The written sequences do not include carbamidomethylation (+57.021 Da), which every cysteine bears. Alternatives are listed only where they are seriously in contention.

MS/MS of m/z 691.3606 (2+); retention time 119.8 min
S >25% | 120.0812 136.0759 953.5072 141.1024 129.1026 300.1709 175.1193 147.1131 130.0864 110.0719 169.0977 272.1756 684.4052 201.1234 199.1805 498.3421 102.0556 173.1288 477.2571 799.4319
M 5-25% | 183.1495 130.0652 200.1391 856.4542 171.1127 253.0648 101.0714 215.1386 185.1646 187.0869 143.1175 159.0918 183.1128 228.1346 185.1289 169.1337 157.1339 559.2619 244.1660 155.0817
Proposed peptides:
* LWEPGN(deam)GEPLIR, very high, 99%
Modified residues: deamidation on N6
Chemical formula: C63H96N16O19
Monoisotopic mass: 1380.7038 Da
Intensity explained: 31%
Backbone bonds with an ion: 7 of 11
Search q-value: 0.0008
Order taken from the database: L1-W2, G7-E8, P9-I11
Annotated peaks:
- imm. E, 102.0556
- imm. W, 159.0918
- y1, 175.1193
- a2, 272.1756
- b2, 300.1709
- y9++, 477.2571
- y4, 498.3421
- y6, 684.4052
- y7, 799.4319
- y8, 856.4542
- y9, 953.5072

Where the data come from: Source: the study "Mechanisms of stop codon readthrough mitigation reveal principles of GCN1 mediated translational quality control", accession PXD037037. The study covers Caenorhabditis elegans and Homo sapiens. Digested with trypsin. Recorded with HCD fragmentation (instrument: Q Exactive HF).